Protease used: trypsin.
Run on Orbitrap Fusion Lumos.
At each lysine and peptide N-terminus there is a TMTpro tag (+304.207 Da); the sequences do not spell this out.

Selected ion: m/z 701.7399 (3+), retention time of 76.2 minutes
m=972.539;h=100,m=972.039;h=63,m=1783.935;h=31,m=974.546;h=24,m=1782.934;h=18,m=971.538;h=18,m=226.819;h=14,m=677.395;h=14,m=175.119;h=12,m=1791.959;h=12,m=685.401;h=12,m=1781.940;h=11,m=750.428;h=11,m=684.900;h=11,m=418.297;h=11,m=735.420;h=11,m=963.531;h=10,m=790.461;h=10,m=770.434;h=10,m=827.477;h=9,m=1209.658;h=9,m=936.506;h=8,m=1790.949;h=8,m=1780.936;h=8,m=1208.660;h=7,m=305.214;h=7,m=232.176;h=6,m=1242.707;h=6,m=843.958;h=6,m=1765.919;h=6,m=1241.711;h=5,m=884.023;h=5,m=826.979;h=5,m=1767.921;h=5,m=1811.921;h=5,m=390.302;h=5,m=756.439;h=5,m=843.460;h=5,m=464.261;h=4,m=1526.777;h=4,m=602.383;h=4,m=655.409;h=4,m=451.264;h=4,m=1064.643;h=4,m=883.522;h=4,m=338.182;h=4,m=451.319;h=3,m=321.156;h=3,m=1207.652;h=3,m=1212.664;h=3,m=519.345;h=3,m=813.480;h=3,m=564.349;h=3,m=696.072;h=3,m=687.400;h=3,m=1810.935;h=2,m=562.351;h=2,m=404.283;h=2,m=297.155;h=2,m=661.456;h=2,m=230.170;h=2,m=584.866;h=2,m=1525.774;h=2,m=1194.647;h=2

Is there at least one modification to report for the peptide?
No, there is none to report.

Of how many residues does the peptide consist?
Number of residues: 12.

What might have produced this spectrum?
- LTTDKGEWLLYR (0.99)

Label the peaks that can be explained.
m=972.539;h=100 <?>,m=972.039;h=63 <?>,m=1783.935;h=31 <?>,m=974.546;h=24 <?>,m=1782.934;h=18 <?>,m=971.538;h=18 <?>,m=226.819;h=14 <?>,m=677.395;h=14 <b7++>,m=175.119;h=12 <y1>,m=1791.959;h=12 <?>,m=685.401;h=12 <y8++ isotope>,m=1781.940;h=11 <?>,m=750.428;h=11 <y5>,m=684.900;h=11 <y8++>,m=418.297;h=11 <b1>,m=735.420;h=11 <b4>,m=963.531;h=10 <?>,m=790.461;h=10 <?>,m=770.434;h=10 <b8++>,m=827.477;h=9 <b9++ isotope>,m=1209.658;h=9 <?>,m=936.506;h=8 <?>,m=1790.949;h=8 <?>,m=1780.936;h=8 <?>,m=1208.660;h=7 <?>,m=305.214;h=7 <whole tag>,m=232.176;h=6 <?>,m=1242.707;h=6 <?>,m=843.958;h=6 <y11++ isotope>,m=1765.919;h=6 <?>,m=1241.711;h=5 <?>,m=884.023;h=5 <b10++ isotope>,m=826.979;h=5 <b9++>,m=1767.921;h=5 <?>,m=1811.921;h=5 <?>,m=390.302;h=5 <a1>,m=756.439;h=5 <?>,m=843.460;h=5 <y11++>,m=464.261;h=4 <?>,m=1526.777;h=4 <?>,m=602.383;h=4 <b3-H2O>,m=655.409;h=4 <?>,m=451.264;h=4 <y3>,m=1064.643;h=4 <?>,m=883.522;h=4 <b10++>,m=338.182;h=4 <y2>,m=451.319;h=3 <?>,m=321.156;h=3 <y2-NH3>,m=1207.652;h=3 <?>,m=1212.664;h=3 <?>,m=519.345;h=3 <b2>,m=813.480;h=3 <?>,m=564.349;h=3 <y4>,m=696.072;h=3 <?>,m=687.400;h=3 <?>,m=1810.935;h=2 <?>,m=562.351;h=2 <?>,m=404.283;h=2 <?>,m=297.155;h=2 <?>,m=661.456;h=2 <?>,m=230.170;h=2 <?>,m=584.866;h=2 <?>,m=1525.774;h=2 <?>,m=1194.647;h=2 <?>
Further peaks fit a co-eluting peptide: GTVIDHIPAQIGFK [z=3] - y1 451.32, b3 562.35, y3 655.41, b5 790.46, y7 1064.64